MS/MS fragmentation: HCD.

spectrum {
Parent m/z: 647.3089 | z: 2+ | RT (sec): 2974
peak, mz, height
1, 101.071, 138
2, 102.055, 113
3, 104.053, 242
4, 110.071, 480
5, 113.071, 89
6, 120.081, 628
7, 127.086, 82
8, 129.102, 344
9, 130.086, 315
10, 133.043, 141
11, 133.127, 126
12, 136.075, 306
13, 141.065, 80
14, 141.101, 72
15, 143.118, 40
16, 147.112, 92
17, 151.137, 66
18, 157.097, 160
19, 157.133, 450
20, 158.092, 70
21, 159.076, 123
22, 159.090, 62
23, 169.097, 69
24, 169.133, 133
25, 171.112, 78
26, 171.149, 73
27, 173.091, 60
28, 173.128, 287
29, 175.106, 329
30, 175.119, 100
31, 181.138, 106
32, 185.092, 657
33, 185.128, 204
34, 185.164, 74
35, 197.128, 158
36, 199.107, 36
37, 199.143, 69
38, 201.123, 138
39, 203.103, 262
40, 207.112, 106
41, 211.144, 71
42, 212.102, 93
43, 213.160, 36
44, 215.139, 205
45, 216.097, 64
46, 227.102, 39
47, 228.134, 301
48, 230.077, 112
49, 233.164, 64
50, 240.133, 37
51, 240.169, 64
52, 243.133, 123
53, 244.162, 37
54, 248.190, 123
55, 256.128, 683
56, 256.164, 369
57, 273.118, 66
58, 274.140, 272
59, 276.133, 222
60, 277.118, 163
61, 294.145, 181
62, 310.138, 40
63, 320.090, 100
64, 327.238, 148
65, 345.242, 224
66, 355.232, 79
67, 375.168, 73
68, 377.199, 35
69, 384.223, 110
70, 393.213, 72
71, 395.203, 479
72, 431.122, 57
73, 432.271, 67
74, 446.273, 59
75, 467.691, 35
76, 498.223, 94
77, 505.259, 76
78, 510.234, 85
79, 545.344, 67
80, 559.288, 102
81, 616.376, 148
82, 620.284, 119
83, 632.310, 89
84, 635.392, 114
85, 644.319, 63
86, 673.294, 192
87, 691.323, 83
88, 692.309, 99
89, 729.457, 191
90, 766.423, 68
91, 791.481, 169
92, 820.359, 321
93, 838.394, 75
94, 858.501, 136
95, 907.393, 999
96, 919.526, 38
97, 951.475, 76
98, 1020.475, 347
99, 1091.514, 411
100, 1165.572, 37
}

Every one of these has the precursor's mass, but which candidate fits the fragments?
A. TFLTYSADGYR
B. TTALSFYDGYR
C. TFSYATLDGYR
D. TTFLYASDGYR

TTALSFYDGYR, labeled B.

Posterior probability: 0.99
Peak annotations: 175.119 [y1], 395.203 [y3], 510.234 [y4], 673.294 [y5], 820.359 [y6], 907.393 [y7], 1020.475 [y8], 1091.514 [y9], 203.103 [b2], 274.140 [b3], 158.092 [y1-NH3], 185.092 [b2-H2O], 256.128 [b3-H2O], 175.106 [a2], 120.081 [immonium F], 136.075 [immonium Y]